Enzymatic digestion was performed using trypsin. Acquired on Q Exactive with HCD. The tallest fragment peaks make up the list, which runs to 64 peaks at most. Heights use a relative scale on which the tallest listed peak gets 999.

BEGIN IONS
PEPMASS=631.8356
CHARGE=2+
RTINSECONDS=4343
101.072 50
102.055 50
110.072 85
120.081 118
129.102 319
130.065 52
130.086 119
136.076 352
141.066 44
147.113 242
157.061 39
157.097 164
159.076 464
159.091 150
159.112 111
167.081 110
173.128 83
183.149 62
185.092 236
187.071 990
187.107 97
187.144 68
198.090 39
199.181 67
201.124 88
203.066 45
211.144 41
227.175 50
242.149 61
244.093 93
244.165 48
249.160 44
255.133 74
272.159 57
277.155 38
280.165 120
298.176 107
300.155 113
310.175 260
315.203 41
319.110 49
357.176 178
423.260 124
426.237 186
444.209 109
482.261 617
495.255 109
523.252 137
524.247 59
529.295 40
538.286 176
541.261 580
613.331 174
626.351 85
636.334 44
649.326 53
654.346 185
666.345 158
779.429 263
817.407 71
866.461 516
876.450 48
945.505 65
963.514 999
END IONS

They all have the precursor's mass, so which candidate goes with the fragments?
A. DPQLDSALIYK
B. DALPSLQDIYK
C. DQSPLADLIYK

It's B: DALPSLQDIYK.

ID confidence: 0.99
Interpreted peaks: 101.072 -> imm Q | 129.102 -> y1-18 | 130.086 -> y1-17 | 136.076 -> imm Y | 147.113 -> y1 | 157.097 -> int(PS-28) | 159.076 -> a2 | 167.081 -> int(PS-18) | 173.128 -> int(SL-28) | 183.149 -> int(LP-28) | 185.092 -> int(PS) | 187.071 -> b2 | 201.124 -> int(SL) | 211.144 -> int(LP) | 242.149 -> int(LQ) | 244.093 -> int(QD) | 249.160 -> int(IY-28) | 272.159 -> a3 | 277.155 -> int(IY) | 280.165 -> int(LPS-18) | 298.176 -> int(LPS) | 300.155 -> b3 | 310.175 -> y2 | 357.176 -> int(LQD) | 423.260 -> y3 | 426.237 -> int(PSLQ) | 444.209 -> int(SLQD) | 482.261 -> y8(2+) | 538.286 -> y4 | 541.261 -> int(PSLQD) | 654.346 -> int(PSLQDI) | 666.345 -> y5 | 779.429 -> y6 | 866.461 -> y7 | 945.505 -> y8-18 | 963.514 -> y8